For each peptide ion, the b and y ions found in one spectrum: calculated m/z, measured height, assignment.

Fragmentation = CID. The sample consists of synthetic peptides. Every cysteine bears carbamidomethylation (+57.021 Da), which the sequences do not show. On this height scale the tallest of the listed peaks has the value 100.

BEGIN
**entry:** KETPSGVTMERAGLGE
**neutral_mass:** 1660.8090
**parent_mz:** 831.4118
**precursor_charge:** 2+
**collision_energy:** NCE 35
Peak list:
(258.145,6)[b2] (318.166,1)[y3] (359.193,13)[b3] (375.187,7)[y4] (446.225,3)[y5]
(456.245,3)[b4] (466.231,1)[b9²⁺] (482.232,1)[y9²⁺] (530.753,1)[b10²⁺] (543.277,2)[b5]
(560.277,4)[y11²⁺] (600.299,2)[b6] (602.326,17)[y6] (644.322,6)[b12²⁺] (652.319,19)[y13²⁺]
(672.832,4)[b13²⁺] (699.367,17)[b7] (702.843,27)[y14²⁺] (729.375,22)[b14²⁺] (731.368,18)[y7]
(757.885,46)[b15²⁺] (767.364,21)[y15²⁺] (800.415,10)[b8] (862.409,16)[y8] (931.455,5)[b9]
(963.456,59)[y9] (1060.498,10)[b10] (1062.525,12)[y10] (1119.546,18)[y11] (1206.578,11)[y12]
(1216.599,5)[b11] (1287.636,1)[b12] (1303.631,100)[y13] (1344.658,1)[b13] (1404.679,29)[y14]
(1533.721,16)[y15]
END

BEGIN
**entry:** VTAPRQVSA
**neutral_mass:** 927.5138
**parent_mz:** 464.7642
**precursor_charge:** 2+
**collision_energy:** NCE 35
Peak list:
(177.087,24)[y2] (201.123,33)[b2] (272.160,4)[b3] (276.155,3)[y3] (327.190,4)[b6²⁺]
(329.188,8)[y6²⁺] (364.706,73)[y7²⁺] (369.213,1)[b4] (376.724,14)[b7²⁺] (404.214,1)[y4]
(415.230,22)[y8²⁺] (420.240,88)[b8²⁺] (525.314,2)[b5] (560.315,2)[y5] (653.373,8)[b6]
(657.368,100)[y6] (728.405,96)[y7] (752.441,54)[b7] (829.453,8)[y8] (839.473,5)[b8]
END

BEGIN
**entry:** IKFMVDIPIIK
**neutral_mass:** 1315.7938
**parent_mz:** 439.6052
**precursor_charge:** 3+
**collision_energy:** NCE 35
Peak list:
(147.113,2)[y1] (187.144,1)[y3²⁺] (195.131,1)[b3²⁺] (235.670,31)[y4²⁺] (242.186,4)[b2]
(260.197,3)[y2] (260.651,3)[b4²⁺] (292.213,5)[y5²⁺] (310.185,13)[b5²⁺] (349.726,5)[y6²⁺]
(367.699,18)[b6²⁺] (373.281,4)[y3] (389.255,1)[b3] (399.260,5)[y7²⁺] (424.241,16)[b7²⁺]
(464.780,1)[y8²⁺] (470.334,100)[y4] (472.767,3)[b8²⁺] (520.295,7)[b4] (529.309,2)[b9²⁺]
(538.315,11)[y9²⁺] (583.418,12)[y5] (585.851,2)[b10²⁺] (602.362,15)[y10²⁺] (619.364,8)[b5]
(698.445,45)[y6] (734.391,22)[b6] (797.513,5)[y7] (847.475,11)[b7] (928.554,1)[y8]
(944.527,1)[b8] (1057.611,1)[b9] (1075.622,1)[y9]
END

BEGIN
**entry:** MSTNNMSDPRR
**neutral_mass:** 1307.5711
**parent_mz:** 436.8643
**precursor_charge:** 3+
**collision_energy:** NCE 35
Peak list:
(166.114,1)[y2²⁺] (175.119,2)[y1] (214.640,41)[y3²⁺] (219.080,5)[b2] (272.154,1)[y4²⁺]
(315.670,1)[y5²⁺] (320.127,1)[b3] (331.220,1)[y2] (381.190,2)[y6²⁺] (428.273,6)[y3]
(438.211,1)[y7²⁺] (495.233,4)[y8²⁺] (543.300,1)[y4] (545.757,56)[y9²⁺] (548.213,1)[b5]
(589.273,100)[y10²⁺] (630.332,1)[y5] (679.254,1)[b6] (761.372,1)[y6] (766.286,1)[b7]
(881.313,7)[b8]
END

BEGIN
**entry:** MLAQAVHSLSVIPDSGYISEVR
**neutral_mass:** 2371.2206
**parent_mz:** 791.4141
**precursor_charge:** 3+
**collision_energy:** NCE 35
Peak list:
(245.132,1)[b2] (274.187,3)[y2] (302.177,1)[y5²⁺] (316.169,1)[b3] (376.200,1)[b7²⁺]
(403.230,5)[y3] (412.219,1)[y7²⁺] (444.228,1)[b4] (476.258,2)[b9²⁺] (490.262,9)[y4]
(513.249,2)[y9²⁺] (515.265,1)[b5] (519.774,5)[b10²⁺] (561.775,56)[y10²⁺] (569.308,29)[b11²⁺]
(603.346,4)[y5] (614.333,1)[b6] (618.317,18)[y11²⁺] (625.850,66)[b12²⁺] (667.851,1)[y12²⁺]
(674.376,2)[b13²⁺] (711.367,5)[y13²⁺] (751.392,4)[b7] (766.409,10)[y6] (775.406,9)[b15²⁺]
(811.425,1)[y15²⁺] (823.431,7)[y7] (838.424,2)[b8] (885.448,4)[b17²⁺] (910.463,6)[y8]
(929.489,2)[y17²⁺] (941.990,10)[b18²⁺] (951.508,3)[b9] (985.506,12)[b19²⁺] (1025.490,4)[y9]
(1038.540,5)[b10] (1050.027,5)[b20²⁺] (1064.555,1)[y20²⁺] (1099.562,3)[b21²⁺] (1122.543,100)[y10]
(1137.609,22)[b11] (1235.627,5)[y11] (1250.693,23)[b12] (1421.727,1)[y13]
END

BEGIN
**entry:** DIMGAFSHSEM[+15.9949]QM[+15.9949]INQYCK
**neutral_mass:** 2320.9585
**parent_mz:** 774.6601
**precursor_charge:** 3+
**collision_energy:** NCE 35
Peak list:
(229.118,5)[b2] (235.607,2)[y3²⁺] (307.143,8)[y2] (360.159,4)[b3] (413.200,2)[y6²⁺]
(417.180,5)[b4] (430.192,3)[b8²⁺] (470.207,31)[y3] (473.708,8)[b9²⁺] (486.717,4)[y7²⁺]
(488.217,7)[b5] (538.229,4)[b10²⁺] (550.747,6)[y8²⁺] (598.265,20)[y4] (624.265,47)[y9²⁺]
(635.286,8)[b6] (675.776,10)[b12²⁺] (688.786,12)[y10²⁺] (712.308,61)[y5] (722.318,9)[b7]
(732.302,9)[y11²⁺] (749.294,100)[b13²⁺] (800.831,4)[y12²⁺] (805.836,42)[b14²⁺] (825.392,29)[y6]
(844.347,18)[y13²⁺] (859.377,6)[b8] (862.857,15)[b15²⁺] (917.881,24)[y14²⁺] (926.887,28)[b16²⁺]
(972.428,8)[y7] (981.911,64)[y16²⁺] (1100.486,7)[y8] (1222.487,7)[b11] (1247.522,2)[y9]
(1350.545,4)[b12] (1376.564,2)[y10] (1497.581,1)[b13] (1610.665,1)[b14] (1724.708,1)[b15]
END

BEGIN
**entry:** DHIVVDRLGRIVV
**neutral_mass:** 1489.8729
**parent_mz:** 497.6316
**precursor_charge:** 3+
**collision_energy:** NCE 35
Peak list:
(183.592,1)[b3²⁺] (217.155,3)[y2] (243.674,1)[y4²⁺] (253.093,100)[b2] (272.184,1)[y5²⁺]
(328.726,1)[y6²⁺] (330.239,1)[y3] (340.174,1)[b6²⁺] (366.177,46)[b3] (406.777,100)[y7²⁺]
(418.225,5)[b7²⁺] (464.290,18)[y8²⁺] (465.246,32)[b4] (474.767,1)[b8²⁺] (486.340,57)[y4]
(503.277,1)[b9²⁺] (543.361,6)[y5] (581.328,2)[b10²⁺] (637.870,1)[b11²⁺] (656.445,9)[y6]
(679.341,9)[b6] (687.404,3)[b12²⁺] (688.430,2)[y12²⁺] (812.547,1)[y7] (835.442,1)[b7]
(927.573,1)[y8] (948.526,1)[b8] (1005.548,1)[b9] (1026.642,1)[y9]
END

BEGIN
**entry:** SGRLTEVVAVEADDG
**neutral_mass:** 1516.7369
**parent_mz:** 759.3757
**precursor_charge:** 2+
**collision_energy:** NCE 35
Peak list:
(301.162,1)[b3] (306.093,3)[y3] (372.206,1)[b7²⁺] (377.130,6)[y4] (414.246,2)[b4]
(421.740,1)[b8²⁺] (457.259,5)[b9²⁺] (506.173,42)[y5] (515.294,2)[b5] (571.314,17)[b11²⁺]
(605.241,12)[y6] (606.833,7)[b12²⁺] (644.336,9)[b6] (664.346,17)[b13²⁺] (676.278,22)[y7]
(687.349,1)[y13²⁺] (715.860,4)[y14²⁺] (721.860,28)[b14²⁺] (743.405,13)[b7] (775.347,8)[y8]
(842.473,40)[b8] (874.415,4)[y9] (913.510,22)[b9] (1003.458,2)[y10] (1012.579,100)[b10]
(1104.505,1)[y11] (1141.621,19)[b11] (1212.658,4)[b12] (1217.590,1)[y12] (1327.685,1)[b13]
(1442.712,1)[b14]
END

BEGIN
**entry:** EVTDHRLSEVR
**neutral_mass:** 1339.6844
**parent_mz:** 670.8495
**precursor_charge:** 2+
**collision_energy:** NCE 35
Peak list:
(229.118,1)[b2] (274.187,27)[y2] (302.177,1)[y5²⁺] (330.166,1)[b3] (380.227,1)[y6²⁺]
(403.230,1)[y3] (426.222,1)[b7²⁺] (445.193,1)[b4] (448.757,100)[y7²⁺] (469.738,1)[b8²⁺]
(490.262,1)[y4] (506.270,1)[y8²⁺] (534.259,1)[b9²⁺] (556.794,2)[y9²⁺] (582.252,1)[b5]
(583.794,1)[b10²⁺] (603.346,5)[y5] (606.328,12)[y10²⁺] (738.353,1)[b6] (759.447,1)[y6]
(851.437,1)[b7] (896.506,1)[y7] (938.469,1)[b8] (1011.533,1)[y8] (1067.512,22)[b9]
(1112.581,1)[y9] (1166.580,4)[b10] (1211.649,1)[y10]
END

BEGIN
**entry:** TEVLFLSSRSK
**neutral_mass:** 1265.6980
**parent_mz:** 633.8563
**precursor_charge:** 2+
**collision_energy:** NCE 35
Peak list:
(231.098,38)[b2] (234.145,4)[y2] (282.659,1)[y5²⁺] (330.166,40)[b3] (339.201,1)[y6²⁺]
(390.246,5)[y3] (412.735,5)[y7²⁺] (443.250,17)[b4] (469.277,16)[y8²⁺] (477.278,27)[y4]
(517.287,2)[b9²⁺] (518.811,67)[y9²⁺] (560.803,3)[b10²⁺] (564.310,71)[y5] (583.332,7)[y10²⁺]
(590.318,13)[b5] (677.394,66)[y6] (703.403,5)[b6] (790.435,3)[b7] (824.462,100)[y7]
(877.467,1)[b8] (937.547,46)[y8] (1033.568,15)[b9] (1036.615,16)[y9] (1120.600,8)[b10]
END

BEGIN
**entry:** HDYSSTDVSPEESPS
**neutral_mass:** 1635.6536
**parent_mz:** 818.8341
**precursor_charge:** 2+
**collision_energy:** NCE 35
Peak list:
(253.093,1)[b2] (290.135,4)[y3] (416.156,1)[b3] (419.177,1)[y4] (453.185,1)[b8²⁺]
(503.188,1)[b4] (545.228,1)[b10²⁺] (548.220,1)[y5] (590.221,1)[b5] (645.273,47)[y6]
(674.270,2)[b12²⁺] (691.268,3)[b6] (717.786,4)[b13²⁺] (732.305,87)[y7] (766.313,4)[b14²⁺]
(806.295,2)[b7] (831.373,2)[y8] (905.364,100)[b8] (946.400,4)[y9] (992.396,50)[b9]
(1047.448,2)[y10] (1089.448,1)[b10] (1134.480,2)[y11] (1218.491,4)[b11] (1221.512,1)[y12]
(1347.534,14)[b12] (1384.575,1)[y13] (1434.566,30)[b13]
END